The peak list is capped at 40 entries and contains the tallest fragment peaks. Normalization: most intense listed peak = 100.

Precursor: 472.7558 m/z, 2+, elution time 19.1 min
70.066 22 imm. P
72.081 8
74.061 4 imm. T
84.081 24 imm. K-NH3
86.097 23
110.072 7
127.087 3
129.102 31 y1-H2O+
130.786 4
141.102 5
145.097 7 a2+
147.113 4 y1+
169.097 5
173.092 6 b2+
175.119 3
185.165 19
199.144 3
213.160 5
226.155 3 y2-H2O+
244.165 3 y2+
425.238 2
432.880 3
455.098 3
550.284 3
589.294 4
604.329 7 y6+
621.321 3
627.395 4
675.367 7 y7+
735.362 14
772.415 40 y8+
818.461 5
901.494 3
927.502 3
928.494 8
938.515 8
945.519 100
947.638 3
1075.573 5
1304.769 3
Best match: ATPAATTSPK
Assignment confidence: almost certain
Modified residues: none | Chemical formula: C40H69N11O15 | Calculated mass: 943.4975 Da | Mass error: -0.4 ppm | Matched intensity: 38% | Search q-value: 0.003 | Source protein: Ras-responsive element-binding protein 1 (RREB1, Q92766) | Precursor neutral mass: 943.497 Da

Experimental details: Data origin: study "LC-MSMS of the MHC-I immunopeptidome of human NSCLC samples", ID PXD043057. The sample is from Homo sapiens. Recorded for this sample: material: lung tumor tissue; clinical group: non-small cell lung carcinoma; extract: MHC class I immunoprecipitation (W6/32), eluted peptides. Sample preparation did not include digestion with a protease. The spectra were recorded on orbitrap.